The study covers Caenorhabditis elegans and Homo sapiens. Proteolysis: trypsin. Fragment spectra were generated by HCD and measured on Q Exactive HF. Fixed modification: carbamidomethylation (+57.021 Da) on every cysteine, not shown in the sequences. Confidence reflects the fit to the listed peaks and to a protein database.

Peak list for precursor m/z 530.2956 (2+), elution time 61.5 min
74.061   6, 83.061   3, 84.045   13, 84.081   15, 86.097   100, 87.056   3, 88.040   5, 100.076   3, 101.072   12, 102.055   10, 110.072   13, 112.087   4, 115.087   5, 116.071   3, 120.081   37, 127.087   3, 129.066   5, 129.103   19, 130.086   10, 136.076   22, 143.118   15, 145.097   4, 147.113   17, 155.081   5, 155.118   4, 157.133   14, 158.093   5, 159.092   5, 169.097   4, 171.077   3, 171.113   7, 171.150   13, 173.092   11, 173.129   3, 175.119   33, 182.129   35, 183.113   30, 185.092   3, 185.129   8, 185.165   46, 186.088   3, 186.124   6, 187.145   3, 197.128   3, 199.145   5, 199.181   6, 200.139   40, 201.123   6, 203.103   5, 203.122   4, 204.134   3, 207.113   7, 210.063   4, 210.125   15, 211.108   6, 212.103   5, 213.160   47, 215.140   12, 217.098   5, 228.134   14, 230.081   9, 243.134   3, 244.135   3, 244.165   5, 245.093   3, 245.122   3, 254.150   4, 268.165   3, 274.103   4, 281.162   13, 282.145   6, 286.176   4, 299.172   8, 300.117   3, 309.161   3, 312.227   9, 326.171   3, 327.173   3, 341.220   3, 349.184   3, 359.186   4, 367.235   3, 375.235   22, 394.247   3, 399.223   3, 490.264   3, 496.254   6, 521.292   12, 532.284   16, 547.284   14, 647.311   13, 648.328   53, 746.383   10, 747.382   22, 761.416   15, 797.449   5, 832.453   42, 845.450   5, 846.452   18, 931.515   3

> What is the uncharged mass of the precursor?
1058.577 Da, from (m/z − 1.00728) × 2.

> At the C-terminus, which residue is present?
R, arginine.

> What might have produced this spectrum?
QVAITGDISR (almost certain, 99%)

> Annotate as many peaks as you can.
175.119: y(1), 375.235: y(3), 490.264: y(4), 547.284: y(5), 648.328: y(6), 761.416: y(7), 832.453: y(8), 931.515: y(9), 228.134: b(2), 299.172: b(3), 158.093: y(1)-17, 245.122: y(2)-17, 210.125: b(2)-18, 211.108: b(2)-17, 281.162: b(3)-18, 282.145: b(3)-17, 394.247: b(4)-18, 101.072: a(1), 200.139: a(2), 521.292: parent-18^2, 268.165: int. AIT-18, 274.103: int. TGD, 286.176: int. AIT, 74.061: imm T, 84.045: imm Q-17, 86.097: imm L/I, 88.040: imm D, 112.087: imm R-17

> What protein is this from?
Endonuclease/exonuclease/phosphatase family protein (C01B10.3, Q17543, Caenorhabditis elegans), residues 7 to 16.

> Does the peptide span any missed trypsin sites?
There are none.

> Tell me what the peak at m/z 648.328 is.
The signal at m/z 648.328 is annotated y(6): the last 6 residues (TGDISR), charge 1+.